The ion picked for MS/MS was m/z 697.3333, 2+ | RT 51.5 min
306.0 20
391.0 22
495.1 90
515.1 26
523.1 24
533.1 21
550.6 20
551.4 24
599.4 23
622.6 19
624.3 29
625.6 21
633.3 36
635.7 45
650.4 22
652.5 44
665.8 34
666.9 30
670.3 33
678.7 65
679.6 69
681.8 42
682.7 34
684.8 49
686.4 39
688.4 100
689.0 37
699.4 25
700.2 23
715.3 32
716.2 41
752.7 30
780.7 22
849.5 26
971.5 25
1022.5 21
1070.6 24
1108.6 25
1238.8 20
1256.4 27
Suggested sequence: HGETC(pam)SYISIGR, 90%
Modifications: propionamide on C5
Error: +4.6 ppm
Matched intensity: 19%
Cleavages seen: 4 of 11
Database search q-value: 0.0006
Protein: Aldehyde ferredoxin oxidoreductase C-terminal domain-containing protein (Defa_04250, A0ABQ0E5E6)
Protein positions: 148-159
What each peak is: b3-18 306.0, b5 599.4, b6 686.4, parent-18^2+ 688.4, b7 849.5, y9 1070.6, y11-18 1238.8

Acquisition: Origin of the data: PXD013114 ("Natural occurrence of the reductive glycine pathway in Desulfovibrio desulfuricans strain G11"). The sample was sourced from Desulfovibrio falkowii. Tests whether Desulfovibrio desulfuricans strain G11 fixes CO2 through the reductive glycine pathway. Label-free proteomes of cells grown autotrophically (H2/CO2/sulphate) were compared with cells grown heterotrophically with added acetate (acetate/H2/CO2/sulphate), in biological replicates; only two heterotrophic runs are in this set. Cell pellets sonicated; 10 µg protein on C18 Empore stage-tip, DTT reduction, alkylation, on-tip trypsin digestion; nanoLC (Magic C18AQ) with LTQ-Orbitrap XL, label-free. Sample details: strain: G11 (DSM 7057); material: cells; medium: heterotrophic (acetate/H2/CO2/sulphate); time: late exponential phase. Proteins were digested with trypsin. The technique used to fragment the peptides was CID. MS2 resolution: low (0.5 m/z tolerance).